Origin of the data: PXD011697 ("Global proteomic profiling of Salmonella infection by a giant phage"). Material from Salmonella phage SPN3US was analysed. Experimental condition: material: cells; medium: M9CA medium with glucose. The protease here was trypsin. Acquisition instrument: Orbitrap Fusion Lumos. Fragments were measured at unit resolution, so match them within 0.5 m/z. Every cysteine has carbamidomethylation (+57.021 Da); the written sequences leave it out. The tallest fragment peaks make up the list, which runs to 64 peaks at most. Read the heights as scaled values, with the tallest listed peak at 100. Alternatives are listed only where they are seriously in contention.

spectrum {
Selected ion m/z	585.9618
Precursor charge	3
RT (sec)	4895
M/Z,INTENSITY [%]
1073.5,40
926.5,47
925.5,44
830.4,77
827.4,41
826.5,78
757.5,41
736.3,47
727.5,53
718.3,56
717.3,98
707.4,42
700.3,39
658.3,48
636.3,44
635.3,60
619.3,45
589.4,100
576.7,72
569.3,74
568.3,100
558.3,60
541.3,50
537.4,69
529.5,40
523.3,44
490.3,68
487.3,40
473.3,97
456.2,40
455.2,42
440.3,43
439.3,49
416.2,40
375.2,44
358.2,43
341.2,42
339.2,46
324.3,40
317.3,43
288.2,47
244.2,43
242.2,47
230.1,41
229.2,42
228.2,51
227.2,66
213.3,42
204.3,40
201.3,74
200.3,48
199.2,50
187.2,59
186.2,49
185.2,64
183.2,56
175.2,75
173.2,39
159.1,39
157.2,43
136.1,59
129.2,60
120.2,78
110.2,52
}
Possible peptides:
#1 (+26.02)-RGETSGPDVSREGVQR	0.50
Measured neutral mass: 1754.864 Da
Labelled peaks: y(1) 175.2, b(1) 183.2, a(3) 341.2, y(9)^2 523.3, b(14)^2 727.5, b(8) 826.5, b(8) M+1 827.4, b(9) 925.5